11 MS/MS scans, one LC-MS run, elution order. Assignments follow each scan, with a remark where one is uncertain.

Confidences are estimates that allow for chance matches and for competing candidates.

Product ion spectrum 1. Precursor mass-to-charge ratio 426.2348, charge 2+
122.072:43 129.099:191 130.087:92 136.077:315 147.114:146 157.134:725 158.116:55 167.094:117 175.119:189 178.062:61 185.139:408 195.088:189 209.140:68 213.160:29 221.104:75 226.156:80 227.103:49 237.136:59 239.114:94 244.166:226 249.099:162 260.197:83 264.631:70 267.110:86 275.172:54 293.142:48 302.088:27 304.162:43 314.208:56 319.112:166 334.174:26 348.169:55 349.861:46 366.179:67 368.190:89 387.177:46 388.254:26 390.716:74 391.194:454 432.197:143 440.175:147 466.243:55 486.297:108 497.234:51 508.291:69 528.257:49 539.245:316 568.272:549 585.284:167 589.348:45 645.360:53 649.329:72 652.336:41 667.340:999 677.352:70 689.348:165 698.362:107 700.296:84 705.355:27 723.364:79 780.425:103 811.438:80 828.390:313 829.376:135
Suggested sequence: ALVAEAAGK and a sodium ion in place of a proton (+21.982 Da), position not fixed by the fragments 90%
Species: Brucella abortus
Fragment assignments:
147.114,y1
275.172,y3
497.234,y5
568.272,y6
667.340,y7
334.174,y7++
780.425,y8
390.716,y8++
705.355,b8
130.087,y1-NH3
649.329,y7-H2O
157.134,a2

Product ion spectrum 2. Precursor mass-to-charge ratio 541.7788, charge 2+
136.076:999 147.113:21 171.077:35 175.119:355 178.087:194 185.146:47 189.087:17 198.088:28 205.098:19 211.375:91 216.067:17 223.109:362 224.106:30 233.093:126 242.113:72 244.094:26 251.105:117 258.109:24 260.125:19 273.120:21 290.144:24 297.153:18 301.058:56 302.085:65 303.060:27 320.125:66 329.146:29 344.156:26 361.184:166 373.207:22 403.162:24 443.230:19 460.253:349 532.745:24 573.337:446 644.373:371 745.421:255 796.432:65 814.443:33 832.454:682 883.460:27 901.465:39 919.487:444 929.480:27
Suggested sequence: YSSTALVADR 99%
Elemental formula: C46H75N13O17 | Species: Brucella abortus
Fragment assignments:
175.119,y1
290.144,y2
361.184,y3
460.253,y4
573.337,y5
644.373,y6
745.421,y7
832.454,y8
919.487,y9
251.105,b2
273.120,y2-NH3
344.156,y3-NH3
443.230,y4-NH3
814.443,y8-H2O
233.093,b2-H2O
320.125,b3-H2O
223.109,a2
171.077,int(ST-H2O)
189.087,int(ST)
242.113,int(STA-H2O)
260.125,int(STA)
373.207,int(STAL)
136.076,Imm-Y

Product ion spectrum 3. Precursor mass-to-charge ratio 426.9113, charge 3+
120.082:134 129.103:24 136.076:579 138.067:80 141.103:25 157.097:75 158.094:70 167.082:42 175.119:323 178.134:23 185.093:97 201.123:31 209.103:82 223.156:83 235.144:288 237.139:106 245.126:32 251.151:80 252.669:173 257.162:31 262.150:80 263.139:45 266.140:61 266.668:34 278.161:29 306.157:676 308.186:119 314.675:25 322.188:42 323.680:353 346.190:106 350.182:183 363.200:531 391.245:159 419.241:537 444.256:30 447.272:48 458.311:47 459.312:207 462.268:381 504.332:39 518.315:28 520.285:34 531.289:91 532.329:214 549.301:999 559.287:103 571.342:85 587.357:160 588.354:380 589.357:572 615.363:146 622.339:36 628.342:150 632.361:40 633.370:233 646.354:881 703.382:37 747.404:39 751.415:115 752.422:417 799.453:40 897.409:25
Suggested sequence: PAHILTPSVTSR 99%
Elemental formula: C56H95N17O17 | Species: Brucella abortus
Fragment assignments:
175.119,y1
262.150,y2
363.200,y3
462.268,y4
549.301,y5
646.354,y6
323.680,y6++
747.404,y7
306.157,b3
419.241,b4
532.329,b5
266.668,b5++
633.370,b6
158.094,y1-NH3
245.126,y2-NH3
444.256,y4-H2O
531.289,y5-H2O
628.342,y6-H2O
314.675,y6-H2O++
615.363,b6-H2O
308.186,b6-H2O++
799.453,b8-H2O
141.103,a2
278.161,a3
391.245,a4
504.332,a5
157.097,int(PS-CO)
167.082,int(PS-H2O)
185.093,int(PS)
201.123,int(VT)
209.103,int(AH)
223.156,int(HI-CO)
251.151,int(HI)
322.188,int(AHI)

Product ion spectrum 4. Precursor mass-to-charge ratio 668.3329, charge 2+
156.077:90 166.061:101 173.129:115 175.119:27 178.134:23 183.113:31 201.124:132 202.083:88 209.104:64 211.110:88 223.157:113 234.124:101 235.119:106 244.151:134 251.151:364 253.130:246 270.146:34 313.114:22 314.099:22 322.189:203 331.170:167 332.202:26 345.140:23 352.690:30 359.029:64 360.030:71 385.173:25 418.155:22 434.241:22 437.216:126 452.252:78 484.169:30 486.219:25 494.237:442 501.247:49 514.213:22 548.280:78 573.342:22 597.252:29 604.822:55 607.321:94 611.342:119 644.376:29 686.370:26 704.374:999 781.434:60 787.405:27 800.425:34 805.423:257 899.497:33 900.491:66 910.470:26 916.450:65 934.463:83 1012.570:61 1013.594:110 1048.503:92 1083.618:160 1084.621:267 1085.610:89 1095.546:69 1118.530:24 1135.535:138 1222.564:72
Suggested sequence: LSSNETPLGPSPH 99%
Elemental formula: C57H90N16O21 | Species: Brucella abortus
Fragment assignments:
156.077,y1
253.130,y2
437.216,y4
494.237,y5
607.321,y6
704.374,y7
352.690,y7++
805.423,y8
934.463,y9
1048.503,y10
1135.535,y11
1222.564,y12
201.124,b2
235.119,y2-H2O
686.370,y7-H2O
787.405,y8-H2O
916.450,y9-H2O
183.113,b2-H2O
270.146,b3-H2O
385.173,b4-NH3
514.213,b5-NH3
173.129,a2
202.083,int(SN)
345.140,int(NET)
418.155,int(SSNE)
452.252,int(PLGPS)

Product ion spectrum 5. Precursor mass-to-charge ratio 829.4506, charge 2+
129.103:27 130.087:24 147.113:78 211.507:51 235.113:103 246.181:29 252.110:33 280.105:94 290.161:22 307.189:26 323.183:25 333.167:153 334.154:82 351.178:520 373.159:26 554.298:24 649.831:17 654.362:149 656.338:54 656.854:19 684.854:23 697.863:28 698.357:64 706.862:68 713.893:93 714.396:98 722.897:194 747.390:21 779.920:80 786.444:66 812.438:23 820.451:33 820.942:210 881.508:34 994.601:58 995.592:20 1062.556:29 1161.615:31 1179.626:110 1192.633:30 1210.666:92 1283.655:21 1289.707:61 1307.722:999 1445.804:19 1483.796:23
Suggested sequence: unassigned

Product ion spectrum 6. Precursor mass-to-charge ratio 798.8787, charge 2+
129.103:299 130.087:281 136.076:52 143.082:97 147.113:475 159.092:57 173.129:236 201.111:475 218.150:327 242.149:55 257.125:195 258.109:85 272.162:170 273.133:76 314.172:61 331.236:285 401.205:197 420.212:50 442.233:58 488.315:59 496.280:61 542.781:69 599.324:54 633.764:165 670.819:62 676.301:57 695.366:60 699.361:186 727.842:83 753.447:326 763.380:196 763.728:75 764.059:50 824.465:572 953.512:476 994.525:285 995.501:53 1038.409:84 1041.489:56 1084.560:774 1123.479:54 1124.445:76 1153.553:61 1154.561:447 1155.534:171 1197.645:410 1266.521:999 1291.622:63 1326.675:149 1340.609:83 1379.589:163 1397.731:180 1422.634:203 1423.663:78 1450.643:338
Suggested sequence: AANWC(+57.02)GLENLDLAK plus a sodium ion in place of a proton (+21.982 Da), site not determined 90%
Species: Brucella abortus
Fragment assignments:
147.113,y1
218.150,y2
331.236,y3
695.366,y6
994.525,y9
1154.561,y10
670.819,y11++
727.842,y12++
143.082,b2
257.125,b3
1266.521,b11
1379.589,b12
1450.643,b13
129.103,y1-H2O
130.087,y1-NH3
159.092,Imm-W

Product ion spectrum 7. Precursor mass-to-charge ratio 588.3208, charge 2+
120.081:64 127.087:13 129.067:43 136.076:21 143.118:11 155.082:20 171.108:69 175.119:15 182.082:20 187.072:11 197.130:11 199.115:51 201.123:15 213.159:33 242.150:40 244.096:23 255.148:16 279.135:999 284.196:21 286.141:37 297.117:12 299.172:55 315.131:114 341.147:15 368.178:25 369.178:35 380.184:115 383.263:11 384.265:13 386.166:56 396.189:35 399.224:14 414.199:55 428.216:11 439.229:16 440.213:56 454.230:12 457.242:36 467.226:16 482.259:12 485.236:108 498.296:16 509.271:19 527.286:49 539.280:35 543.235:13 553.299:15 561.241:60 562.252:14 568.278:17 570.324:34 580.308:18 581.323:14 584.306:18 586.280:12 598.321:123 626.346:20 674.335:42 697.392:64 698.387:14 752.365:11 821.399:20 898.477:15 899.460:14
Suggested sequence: AGADAVLVVTPY 99%
Elemental formula: C54H86N12O17 | Species: Brucella abortus
Fragment assignments:
182.082,y1
279.135,y2
380.184,y3
129.067,b2
315.131,b4
386.166,b5
485.236,b6
598.321,b7
697.392,b8
297.117,b4-H2O
467.226,b6-H2O
580.308,b7-H2O
457.242,a6
570.324,a7
187.072,int(AD)
201.123,int(VT)
213.159,int(VL)
244.096,int(GAD)
284.196,int(AVL)
286.141,int(DAV)
399.224,int(DAVL)
136.076,Imm-Y

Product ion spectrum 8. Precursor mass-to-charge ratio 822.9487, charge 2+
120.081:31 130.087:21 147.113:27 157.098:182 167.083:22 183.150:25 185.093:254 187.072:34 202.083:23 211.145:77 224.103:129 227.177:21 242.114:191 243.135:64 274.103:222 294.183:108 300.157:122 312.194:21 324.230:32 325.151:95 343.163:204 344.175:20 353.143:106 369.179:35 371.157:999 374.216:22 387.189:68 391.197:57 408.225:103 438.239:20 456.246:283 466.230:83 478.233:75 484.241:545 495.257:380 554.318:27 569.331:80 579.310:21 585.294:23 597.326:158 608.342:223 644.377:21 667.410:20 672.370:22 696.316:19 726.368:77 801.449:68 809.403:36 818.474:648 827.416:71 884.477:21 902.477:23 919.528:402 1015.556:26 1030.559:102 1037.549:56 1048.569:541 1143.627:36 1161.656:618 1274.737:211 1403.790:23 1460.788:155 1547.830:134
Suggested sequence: PSGEIIETPIISNFK 99%
Elemental formula: C75H121N17O24 | Species: Brucella abortus
Fragment assignments:
147.113,y1
294.183,y2
408.225,y3
495.257,y4
608.342,y5
818.474,y7
919.528,y8
1048.569,y9
1161.656,y10
1274.737,y11
1403.790,y12
1547.830,y14
185.093,b2
242.114,b3
371.157,b4
484.241,b5
597.326,b6
726.368,b7
827.416,b8
1037.549,b10
130.087,y1-NH3
391.197,y3-NH3
478.233,y4-NH3
801.449,y7-NH3
1030.559,y9-H2O
167.083,b2-H2O
224.103,b3-H2O
353.143,b4-H2O
466.230,b5-H2O
579.310,b6-H2O
809.403,b8-H2O
157.098,a2
343.163,a4
456.246,a5
569.331,a6
183.150,int(PI-CO)
187.072,int(GE)
202.083,int(SN)
211.145,int(PI)
227.177,int(II)
243.135,int(EI)
274.103,int(SGE)
300.157,int(GEI)
312.194,int(TPI)
324.230,int(PII)
387.189,int(SGEI)
672.370,int(PIISNF)
120.081,Imm-F

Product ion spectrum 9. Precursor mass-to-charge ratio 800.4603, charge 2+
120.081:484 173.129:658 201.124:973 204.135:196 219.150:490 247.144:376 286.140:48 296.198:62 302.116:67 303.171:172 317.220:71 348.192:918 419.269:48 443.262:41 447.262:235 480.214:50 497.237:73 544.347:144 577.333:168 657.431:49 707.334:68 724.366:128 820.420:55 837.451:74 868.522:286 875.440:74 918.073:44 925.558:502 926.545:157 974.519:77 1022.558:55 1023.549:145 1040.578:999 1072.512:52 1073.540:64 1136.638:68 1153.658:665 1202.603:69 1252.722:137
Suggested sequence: TVFVLN(+0.98)GPNLNLLGK 90%
Elemental formula: C74H122N18O21 | Species: Brucella abortus
Fragment assignments:
204.135,y2
317.220,y3
544.347,y5
657.431,y6
868.522,y8
925.558,y9
1040.578,y10
1153.658,y11
577.333,y11++
1252.722,y12
201.124,b2
348.192,b3
447.262,b4
1023.549,y10-NH3
1136.638,y11-NH3
173.129,a2
419.269,a4
219.150,int(VF-CO)
247.144,int(VF)
286.140,int(LN(+0.98)G)
120.081,Imm-F

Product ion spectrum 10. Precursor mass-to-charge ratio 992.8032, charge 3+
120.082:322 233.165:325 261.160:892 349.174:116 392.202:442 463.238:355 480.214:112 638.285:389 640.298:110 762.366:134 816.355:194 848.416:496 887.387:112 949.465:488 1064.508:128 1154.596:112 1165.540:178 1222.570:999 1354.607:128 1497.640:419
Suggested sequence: FLMAPM(+15.99)ATTGQEAIGSMGTDTPISAMSDK picked at isotope +1 70%; FLMAPMATTGQEAIGSM(+15.99)GTDTPISAMSDK picked at isotope +1 20%
The site of the modification is ambiguous.
Species: Brucella abortus
Fragment assignments (top candidate):
349.174,y3
480.214,y4
638.285,y6
848.416,y8
949.465,y9
1064.508,y10
1222.570,y12
1497.640,y15
261.160,b2
392.202,b3
463.238,b4
1165.540,b11
233.165,a2
120.082,Imm-F

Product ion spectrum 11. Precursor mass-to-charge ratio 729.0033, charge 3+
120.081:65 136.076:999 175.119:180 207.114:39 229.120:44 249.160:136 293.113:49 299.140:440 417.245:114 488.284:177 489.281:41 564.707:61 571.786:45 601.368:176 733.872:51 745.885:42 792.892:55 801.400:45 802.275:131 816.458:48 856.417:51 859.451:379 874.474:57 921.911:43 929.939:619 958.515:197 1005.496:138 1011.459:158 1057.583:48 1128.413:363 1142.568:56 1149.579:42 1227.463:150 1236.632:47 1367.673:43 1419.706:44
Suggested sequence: YYGGC(+57.02)QYVDVVEELAIER and a sodium ion in place of a proton (+21.982 Da), position not fixed by the fragments 90%
Species: Brucella abortus
Fragment assignments:
175.119,y1
417.245,y3
488.284,y4
601.368,y5
859.451,y7
958.515,y8
1057.583,y9
792.892,y13++
929.939,y16++
1011.459,y17++
1128.413,b9
1227.463,b10
299.140,a2
229.120,int(VE)
136.076,Imm-Y

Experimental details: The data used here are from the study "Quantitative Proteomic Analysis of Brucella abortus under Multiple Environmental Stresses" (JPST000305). The sample originates from Brucella abortus. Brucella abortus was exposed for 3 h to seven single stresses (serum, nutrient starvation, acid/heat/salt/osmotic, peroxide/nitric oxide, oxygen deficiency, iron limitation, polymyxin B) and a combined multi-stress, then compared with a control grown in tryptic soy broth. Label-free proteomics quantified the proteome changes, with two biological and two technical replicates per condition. Peptides were produced with trypsin as the protease. MS instrument: Q Exactive.